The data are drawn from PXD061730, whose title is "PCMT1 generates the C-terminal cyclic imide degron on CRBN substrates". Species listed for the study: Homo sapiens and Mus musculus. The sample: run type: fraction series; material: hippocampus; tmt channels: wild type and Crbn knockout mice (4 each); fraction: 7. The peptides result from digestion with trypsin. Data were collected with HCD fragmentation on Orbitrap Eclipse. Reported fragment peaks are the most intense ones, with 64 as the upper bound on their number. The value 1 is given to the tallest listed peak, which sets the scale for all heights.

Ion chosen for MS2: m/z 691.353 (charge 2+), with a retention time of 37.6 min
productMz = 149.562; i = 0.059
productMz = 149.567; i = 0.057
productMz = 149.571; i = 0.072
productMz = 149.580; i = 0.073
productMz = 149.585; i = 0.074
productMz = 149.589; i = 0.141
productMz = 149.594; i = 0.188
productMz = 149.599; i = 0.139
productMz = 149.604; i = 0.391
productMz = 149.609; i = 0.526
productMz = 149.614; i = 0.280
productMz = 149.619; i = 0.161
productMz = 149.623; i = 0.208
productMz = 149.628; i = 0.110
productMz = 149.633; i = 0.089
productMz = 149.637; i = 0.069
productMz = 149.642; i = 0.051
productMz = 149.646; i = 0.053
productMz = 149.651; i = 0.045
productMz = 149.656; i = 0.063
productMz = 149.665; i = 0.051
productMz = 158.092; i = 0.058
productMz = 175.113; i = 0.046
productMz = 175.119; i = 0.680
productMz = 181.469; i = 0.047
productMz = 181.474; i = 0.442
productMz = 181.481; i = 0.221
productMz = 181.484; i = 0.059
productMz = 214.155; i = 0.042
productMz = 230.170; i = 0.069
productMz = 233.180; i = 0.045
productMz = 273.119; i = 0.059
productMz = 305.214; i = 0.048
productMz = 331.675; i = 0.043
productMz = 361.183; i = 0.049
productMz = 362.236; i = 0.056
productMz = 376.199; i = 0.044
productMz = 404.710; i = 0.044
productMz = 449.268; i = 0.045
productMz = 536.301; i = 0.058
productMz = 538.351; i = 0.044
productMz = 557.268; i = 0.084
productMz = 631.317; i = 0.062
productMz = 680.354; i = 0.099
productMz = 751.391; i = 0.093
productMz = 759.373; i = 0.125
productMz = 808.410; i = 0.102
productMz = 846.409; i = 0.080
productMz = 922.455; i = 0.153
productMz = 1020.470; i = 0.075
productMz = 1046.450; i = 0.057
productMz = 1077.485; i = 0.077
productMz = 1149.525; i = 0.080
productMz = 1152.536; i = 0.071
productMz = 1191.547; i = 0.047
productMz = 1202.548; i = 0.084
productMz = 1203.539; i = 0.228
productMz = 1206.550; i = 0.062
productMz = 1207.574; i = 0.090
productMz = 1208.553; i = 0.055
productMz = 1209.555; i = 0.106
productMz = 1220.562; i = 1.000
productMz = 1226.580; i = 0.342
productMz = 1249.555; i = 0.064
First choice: (tmtpro)-GSSSGAGNVADR
How sure: high, 99%
Other candidates: nothing close
Calculated mass: 1380.6918 Da | Bond coverage: 10 of 11 | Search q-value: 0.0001 | Protein match: ATPase family gene 2 protein homolog A (Afg2a, Q3UMC0) | Position in protein: 737-748 | Neutral mass: 1380.691 Da | Order not fixed by the main ion series: A10-D11
Ion assignments: 175.12 = y1 | 361.18 = y3 | 631.32 = y6 | 759.37 = y8 | 846.41 = y9 | 1020.47 = y11 | 362.24 = b1 | 449.27 = b2 | 536.30 = b3 | 680.35 = b5 | 751.39 = b6 | 808.41 = b7 | 922.46 = b8 | 158.09 = y1-17 | 273.12 = y2-17 | 557.27 = y5-17 | 305.21 = whole tag